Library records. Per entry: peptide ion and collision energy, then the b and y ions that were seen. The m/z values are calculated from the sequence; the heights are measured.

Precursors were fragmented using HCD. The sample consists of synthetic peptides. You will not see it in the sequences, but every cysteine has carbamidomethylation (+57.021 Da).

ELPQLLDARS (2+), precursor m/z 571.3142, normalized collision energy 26
243.134:0.04 (b2)
333.188:0.08 (y3)
448.215:0.07 (y4)
450.251:1.00 (y8++)
506.793:0.01 (y9++)
561.299:0.10 (y5)
581.329:0.02 (b5)
674.383:0.12 (y6)
802.442:0.05 (y7)
899.495:0.22 (y8)

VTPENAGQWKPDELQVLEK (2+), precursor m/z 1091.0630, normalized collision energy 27
389.239:0.19 (y3)
488.308:0.12 (y4)
797.379:0.12 (b8)
877.957:0.06 (y15++)
983.458:0.12 (b9)
991.005:1.00 (y17++)
1041.529:0.12 (y18++)
1070.573:0.38 (y9)
1198.668:0.12 (y10)
1384.747:0.06 (y11)
1569.827:0.06 (y13)

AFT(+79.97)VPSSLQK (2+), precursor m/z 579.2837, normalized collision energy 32
147.113:0.07 (y1)
219.113:0.08 (b2)
275.171:0.04 (y2)
330.190:0.13 (y6++)
388.255:0.02 (y3)
400.127:0.11 (b3)
475.287:0.04 (y4)
562.320:0.04 (y5)
659.372:1.00 (y6)
758.441:0.09 (y7)
939.455:0.01 (y8)

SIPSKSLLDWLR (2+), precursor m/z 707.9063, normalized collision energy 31
175.119:0.03 (y1)
201.123:0.04 (b2)
288.203:0.01 (y2)
474.282:0.10 (y3)
513.303:0.02 (b5)
515.806:0.10 (y8++)
559.322:0.08 (y9++)
564.308:0.02 (b10++)
589.309:0.06 (y4)
607.848:1.00 (y10++)
664.390:0.01 (y11++)
702.393:0.08 (y5)
815.477:0.08 (y6)
902.509:0.28 (y7)
1030.604:0.07 (y8)
1117.636:0.09 (y9)
1214.689:0.23 (y10)

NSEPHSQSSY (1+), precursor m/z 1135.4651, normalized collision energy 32
202.082:0.06 (b2)
331.125:0.06 (b3)
565.237:0.29 (b5)
571.236:0.05 (y5)
652.269:0.18 (b6)
708.295:0.19 (y6)
780.327:0.20 (b7)
805.348:1.00 (y7)
867.359:0.13 (b8)
1021.422:0.04 (y9)

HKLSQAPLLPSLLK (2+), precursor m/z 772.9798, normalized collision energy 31
147.113:0.21 (y1)
260.197:0.19 (y2)
266.161:0.72 (b2)
373.281:0.06 (y3)
379.245:0.24 (b3)
494.801:0.14 (b9++)
557.366:1.00 (y5)
586.843:0.16 (b11++)
594.336:0.13 (b5)
643.385:0.14 (b12++)
665.373:0.36 (b6)
670.450:0.16 (y6)
699.927:0.05 (b13++)
704.450:0.30 (y13++)
875.510:0.05 (b8)
880.587:0.59 (y8)
951.624:0.28 (y9)
988.594:0.53 (b9)
1166.714:0.40 (y11)
1279.798:0.84 (y12)
1285.763:0.07 (b12)
1398.847:0.05 (b13)

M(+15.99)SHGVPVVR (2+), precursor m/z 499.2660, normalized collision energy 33
175.119:0.25 (y1)
235.075:0.04 (b2)
274.187:0.03 (y2)
372.134:0.08 (b3)
373.256:0.01 (y3)
382.232:0.89 (y7++)
425.748:0.13 (y8++)
429.155:0.08 (b4)
470.309:0.75 (y4)
528.224:0.14 (b5)
569.377:0.15 (y5)
626.398:1.00 (y6)
724.345:0.05 (b7)
763.457:0.19 (y7)
823.413:0.02 (b8)
850.489:0.07 (y8)

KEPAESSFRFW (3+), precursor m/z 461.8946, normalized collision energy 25
205.097:0.17 (y1)
213.621:0.01 (b4++)
258.145:0.08 (b2)
278.142:0.07 (b5++)
321.658:0.04 (b6++)
328.171:0.07 (y4++)
352.166:0.09 (y2)
355.198:0.15 (b3)
371.687:0.14 (y5++)
415.203:0.08 (y6++)
426.235:0.82 (b4)
508.267:0.38 (y3)
516.759:0.09 (b9++)
555.277:0.61 (b5)
563.769:0.03 (y9++)
590.293:0.09 (b10++)
642.309:0.16 (b6)
655.335:1.00 (y4)
729.341:0.06 (b7)
742.367:0.66 (y5)
829.399:0.61 (y6)
958.442:0.02 (y7)

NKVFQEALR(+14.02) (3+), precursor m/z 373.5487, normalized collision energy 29
189.135:0.38 (y1)
243.145:0.08 (b2)
302.219:0.24 (y2)
342.214:0.13 (b3)
373.256:1.00 (y3)
489.282:0.07 (b4)
502.298:0.27 (y4)
502.798:0.01 (y8++)
617.341:0.01 (b5)
630.357:0.04 (y5)
777.425:0.04 (y6)

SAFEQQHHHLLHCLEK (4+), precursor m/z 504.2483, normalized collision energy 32
147.113:0.22 (y1)
159.076:0.43 (b2)
276.155:0.05 (y2)
389.239:0.03 (y3)
525.282:0.18 (y8++)
527.269:0.05 (y12+++)
549.270:0.19 (y4)
570.283:0.29 (y13+++)
593.811:0.16 (y9++)
619.306:1.00 (y14+++)
642.985:0.21 (y15+++)
662.341:0.21 (y10++)
686.329:0.20 (y5)
726.370:0.11 (y11++)
790.399:0.26 (y12++)
799.413:0.23 (y6)
854.920:0.25 (y13++)
912.497:0.15 (y7)
1049.556:0.04 (y8)